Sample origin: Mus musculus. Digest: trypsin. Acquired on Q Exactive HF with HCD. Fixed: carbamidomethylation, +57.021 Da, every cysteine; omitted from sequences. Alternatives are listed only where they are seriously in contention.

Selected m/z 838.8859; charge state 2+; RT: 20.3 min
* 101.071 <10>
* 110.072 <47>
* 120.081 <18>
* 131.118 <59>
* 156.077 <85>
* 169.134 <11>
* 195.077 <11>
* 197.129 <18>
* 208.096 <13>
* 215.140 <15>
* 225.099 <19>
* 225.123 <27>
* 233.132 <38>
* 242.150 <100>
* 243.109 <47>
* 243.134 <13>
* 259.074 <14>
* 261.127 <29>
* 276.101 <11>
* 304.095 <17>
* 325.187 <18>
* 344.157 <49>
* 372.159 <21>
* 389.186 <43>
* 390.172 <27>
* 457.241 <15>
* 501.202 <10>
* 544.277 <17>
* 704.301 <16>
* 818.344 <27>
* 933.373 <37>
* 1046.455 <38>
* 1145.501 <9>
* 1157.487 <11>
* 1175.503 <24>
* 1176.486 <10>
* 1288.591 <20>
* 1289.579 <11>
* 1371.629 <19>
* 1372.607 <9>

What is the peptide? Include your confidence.
LQM(ox)LELDNCSLTSH (prob. 99%)

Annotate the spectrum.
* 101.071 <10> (immonium Q)
* 110.072 <47> (immonium H)
* 120.081 <18> (n/a)
* 131.118 <59> (n/a)
* 156.077 <85> (y1)
* 169.134 <11> (n/a)
* 195.077 <11> (n/a)
* 197.129 <18> (int LT-18)
* 208.096 <13> (n/a)
* 215.140 <15> (int LT)
* 225.099 <19> (y2-18)
* 225.123 <27> (b2-17)
* 233.132 <38> (int M(ox)L-28)
* 242.150 <100> (b2)
* 243.109 <47> (y2)
* 243.134 <13> (int LE)
* 259.074 <14> (n/a)
* 261.127 <29> (int M(ox)L)
* 276.101 <11> (int QM(ox))
* 304.095 <17> (n/a)
* 325.187 <18> (b3-64)
* 344.157 <49> (y3)
* 372.159 <21> (b3-17)
* 389.186 <43> (b3)
* 390.172 <27> (int M(ox)LE)
* 457.241 <15> (y4)
* 501.202 <10> (n/a)
* 544.277 <17> (y5)
* 704.301 <16> (y6)
* 818.344 <27> (y7)
* 933.373 <37> (y8)
* 1046.455 <38> (y9)
* 1145.501 <9> (n/a)
* 1157.487 <11> (y10-18)
* 1175.503 <24> (y10)
* 1176.486 <10> (n/a)
* 1288.591 <20> (y11)
* 1289.579 <11> (n/a)
* 1371.629 <19> (y12-64)
* 1372.607 <9> (n/a)